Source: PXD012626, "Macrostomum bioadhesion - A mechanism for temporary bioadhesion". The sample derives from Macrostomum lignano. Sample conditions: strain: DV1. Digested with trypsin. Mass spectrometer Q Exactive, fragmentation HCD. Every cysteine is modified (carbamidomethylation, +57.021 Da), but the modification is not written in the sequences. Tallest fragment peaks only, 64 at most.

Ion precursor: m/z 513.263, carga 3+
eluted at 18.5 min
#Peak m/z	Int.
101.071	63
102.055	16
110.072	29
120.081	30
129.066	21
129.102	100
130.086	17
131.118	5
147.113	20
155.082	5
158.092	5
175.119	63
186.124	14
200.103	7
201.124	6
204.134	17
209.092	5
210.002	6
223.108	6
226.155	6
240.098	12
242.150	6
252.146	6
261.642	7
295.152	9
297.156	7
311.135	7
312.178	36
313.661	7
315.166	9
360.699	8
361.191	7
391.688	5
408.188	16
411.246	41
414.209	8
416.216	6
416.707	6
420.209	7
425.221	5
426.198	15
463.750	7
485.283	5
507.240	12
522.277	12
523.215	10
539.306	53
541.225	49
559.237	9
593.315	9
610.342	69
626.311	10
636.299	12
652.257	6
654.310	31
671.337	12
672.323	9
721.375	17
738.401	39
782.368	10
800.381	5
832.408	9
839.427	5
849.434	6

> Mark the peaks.
175.12,y1
312.18,y2
411.25,y3
539.31,y4
610.34,y5
738.40,y6
315.17,b3
559.24,b5
672.32,b6
800.38,b7
158.09,y1-NH3
295.15,y2-NH3
522.28,y4-NH3
261.64,y4-NH3^2+
593.32,y5-NH3
721.38,y6-NH3
361.19,y6-NH3^2+
849.43,y7-NH3
425.22,y7-NH3^2+
297.16,b3-H2O
426.20,b4-H2O
541.23,b5-H2O
654.31,b6-H2O
782.37,b7-H2O
391.69,b7-H2O^2+
102.06,a1
186.12,GK internal
200.10,QA internal
242.15,LQ internal
101.07,imm. Q
110.07,imm. H

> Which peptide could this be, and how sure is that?
EGKEDLQQAQVHR
Conf.: 0.99

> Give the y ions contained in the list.
y1, y2, y3, y4, y5 and y6.

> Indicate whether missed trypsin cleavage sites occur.
Total missed: 1 (after K3).